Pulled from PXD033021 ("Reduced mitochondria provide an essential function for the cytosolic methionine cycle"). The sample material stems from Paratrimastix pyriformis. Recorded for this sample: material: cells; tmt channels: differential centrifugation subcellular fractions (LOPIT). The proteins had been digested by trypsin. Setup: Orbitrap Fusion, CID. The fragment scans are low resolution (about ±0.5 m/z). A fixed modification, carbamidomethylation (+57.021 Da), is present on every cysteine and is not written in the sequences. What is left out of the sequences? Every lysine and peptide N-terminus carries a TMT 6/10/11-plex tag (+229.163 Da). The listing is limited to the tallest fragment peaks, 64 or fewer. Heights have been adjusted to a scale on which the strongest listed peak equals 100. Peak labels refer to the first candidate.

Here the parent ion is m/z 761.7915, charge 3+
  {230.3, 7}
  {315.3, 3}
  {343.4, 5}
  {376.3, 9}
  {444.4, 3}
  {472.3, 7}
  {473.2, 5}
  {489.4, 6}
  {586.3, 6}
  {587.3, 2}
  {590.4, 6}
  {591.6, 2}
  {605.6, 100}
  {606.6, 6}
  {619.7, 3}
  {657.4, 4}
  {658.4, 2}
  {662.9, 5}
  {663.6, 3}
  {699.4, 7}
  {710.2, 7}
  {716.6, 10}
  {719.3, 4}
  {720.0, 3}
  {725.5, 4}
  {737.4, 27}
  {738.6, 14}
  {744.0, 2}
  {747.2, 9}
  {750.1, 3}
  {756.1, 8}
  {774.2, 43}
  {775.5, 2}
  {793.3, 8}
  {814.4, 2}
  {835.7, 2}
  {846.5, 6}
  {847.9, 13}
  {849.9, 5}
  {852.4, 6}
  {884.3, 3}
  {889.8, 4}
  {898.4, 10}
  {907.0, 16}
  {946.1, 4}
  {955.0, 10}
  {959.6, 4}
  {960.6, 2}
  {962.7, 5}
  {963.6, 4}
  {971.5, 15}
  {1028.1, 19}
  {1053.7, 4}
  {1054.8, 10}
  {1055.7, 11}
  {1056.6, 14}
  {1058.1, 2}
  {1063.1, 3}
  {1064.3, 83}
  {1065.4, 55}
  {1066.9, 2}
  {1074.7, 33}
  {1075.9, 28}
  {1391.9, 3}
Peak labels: 376.3 = y1 +K | 489.4 = y2 +L | 590.4 = y3 +T | 737.4 = y4 +F | 852.4 = y5 +D | 605.6 = y6^2 +K | 662.9 = y7^2 +D | 793.3 = y9^2 +FL | 907.0 = y11^2 +NL | 971.5 = y12^2 +E | 343.4 = b1 +L | 472.3 = b2 +E | 586.3 = b3 +N | 699.4 = b4 +L | 846.5 = b5 +F | 959.6 = b6 +L | 1074.7 = b7 +D | 716.6 = b8^2 +K | 774.2 = b9^2 +D | 847.9 = b10^2 +F | 898.4 = b11^2 +T | 955.0 = b12^2 +L | 1056.6 = b7-H2O | 315.3 = a1 | 444.4 = a2 | 587.3 = b3+i | 591.6 = y3+i | 738.6 = y4+i | 960.6 = b6+i | 1075.9 = b7+i
Best hit: LENLFLDKDFTLK (very high, 99%)
Mass error: +1.4 ppm
Bond coverage: 12 of 12
Protein match: Nuak2 protein (PAPYR_6908, A0ABQ8UFK6)
Protein positions: 134-146
Species: Paratrimastix pyriformis
Precursor neutral mass: 2282.353 Da
Residues whose order the peaks leave open: none